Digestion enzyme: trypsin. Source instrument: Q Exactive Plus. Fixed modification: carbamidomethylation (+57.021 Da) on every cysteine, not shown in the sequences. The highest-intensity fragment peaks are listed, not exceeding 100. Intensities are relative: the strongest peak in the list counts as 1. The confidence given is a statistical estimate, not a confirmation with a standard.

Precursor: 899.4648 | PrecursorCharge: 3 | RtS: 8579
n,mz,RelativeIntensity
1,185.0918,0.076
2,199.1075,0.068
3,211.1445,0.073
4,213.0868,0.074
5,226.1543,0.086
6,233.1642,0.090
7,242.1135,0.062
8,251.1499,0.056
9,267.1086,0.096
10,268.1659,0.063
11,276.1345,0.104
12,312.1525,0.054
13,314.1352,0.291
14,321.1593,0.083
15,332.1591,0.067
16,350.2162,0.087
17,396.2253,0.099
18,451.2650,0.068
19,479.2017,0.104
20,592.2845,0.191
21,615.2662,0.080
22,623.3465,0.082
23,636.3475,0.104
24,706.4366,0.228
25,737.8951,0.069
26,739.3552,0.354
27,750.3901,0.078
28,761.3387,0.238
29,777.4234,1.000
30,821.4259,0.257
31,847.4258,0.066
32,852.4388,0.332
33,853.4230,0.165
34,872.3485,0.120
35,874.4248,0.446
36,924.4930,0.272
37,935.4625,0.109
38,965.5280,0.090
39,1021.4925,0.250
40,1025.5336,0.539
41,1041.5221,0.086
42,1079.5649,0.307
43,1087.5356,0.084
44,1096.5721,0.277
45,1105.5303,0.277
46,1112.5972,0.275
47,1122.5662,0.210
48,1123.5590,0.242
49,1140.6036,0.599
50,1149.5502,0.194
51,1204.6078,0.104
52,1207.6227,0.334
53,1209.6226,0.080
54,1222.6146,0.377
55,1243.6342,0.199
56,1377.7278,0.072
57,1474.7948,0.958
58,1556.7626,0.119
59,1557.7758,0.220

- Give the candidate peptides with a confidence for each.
  1. HLVTGQNANSTVPAVQNLLFLCGSR [good, 90%]

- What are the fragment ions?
  1474.7948 [y13] | 1222.6146 [b12] | 739.3552 [y6] | 1207.6227 [y10] | 852.4388 [y7] | 1079.5649 [y9] | 1105.5303 [b11-H2O] | 821.4259 [b8] | 592.2845 [y5] | 935.4625 [b9] | 479.2017 [y4] | 1204.6078 [b12-H2O] | 636.3475 [b6] | 396.2253 [internal PAVQ] | 965.5280 [y8] | 350.2162 [b3] | 623.3465 [internal PAVQNL] | 1209.6226 [b23-NH3++] | 750.3901 [b7] | 1377.7278 [y12] | 737.8951 [y13++] | 451.2650 [b4] | 268.1659 [internal VPA] | 251.1499 [b2]

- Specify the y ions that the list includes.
  y4, y5, y6, y7, y8, y9, y10, y12 and y13.